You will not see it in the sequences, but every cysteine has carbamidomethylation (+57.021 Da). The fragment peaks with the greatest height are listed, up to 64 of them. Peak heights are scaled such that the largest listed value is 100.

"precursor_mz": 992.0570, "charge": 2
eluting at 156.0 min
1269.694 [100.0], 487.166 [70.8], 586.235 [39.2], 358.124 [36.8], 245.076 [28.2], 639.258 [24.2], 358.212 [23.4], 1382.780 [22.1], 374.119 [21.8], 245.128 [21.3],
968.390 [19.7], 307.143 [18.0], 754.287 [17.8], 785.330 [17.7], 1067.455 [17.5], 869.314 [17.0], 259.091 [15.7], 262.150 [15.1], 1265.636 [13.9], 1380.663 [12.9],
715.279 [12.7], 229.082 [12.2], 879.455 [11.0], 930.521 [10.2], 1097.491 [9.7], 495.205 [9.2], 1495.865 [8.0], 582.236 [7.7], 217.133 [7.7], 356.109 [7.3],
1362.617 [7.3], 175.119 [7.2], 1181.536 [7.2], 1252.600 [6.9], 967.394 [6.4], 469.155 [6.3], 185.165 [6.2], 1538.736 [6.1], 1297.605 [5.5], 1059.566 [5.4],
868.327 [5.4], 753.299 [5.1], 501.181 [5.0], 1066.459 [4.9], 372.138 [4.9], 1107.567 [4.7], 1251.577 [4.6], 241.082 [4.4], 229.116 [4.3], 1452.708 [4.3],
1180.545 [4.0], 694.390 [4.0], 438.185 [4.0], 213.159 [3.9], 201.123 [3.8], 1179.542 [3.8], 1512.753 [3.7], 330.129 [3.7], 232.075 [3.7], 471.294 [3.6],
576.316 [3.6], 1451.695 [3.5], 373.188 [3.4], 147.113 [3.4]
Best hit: DKPFLLPIEHVFTITGR (90%)
Mods: none; Elemental formula: C94H147N23O24; Theoretical neutral mass: 1982.0989 Da; Precursor mass error: +0.3 ppm; Bond coverage: 7 of 16; Taxon: Schistosoma mansoni; Order not fixed by the main ion series: D1-F4, P7-I8, H10-V11, F12-G16
Fragment matches:
mz,ion
175.119,y1
694.390,y6
930.521,y8
1059.566,y9
1269.694,y11
1382.780,y12
1495.865,y13

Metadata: The sample was taken from Schistosoma mansoni. Experimental condition: material: male posterior third (back end); time: adult, 45 days after mouse infection; sex: male. Proteins were proteolysed with trypsin.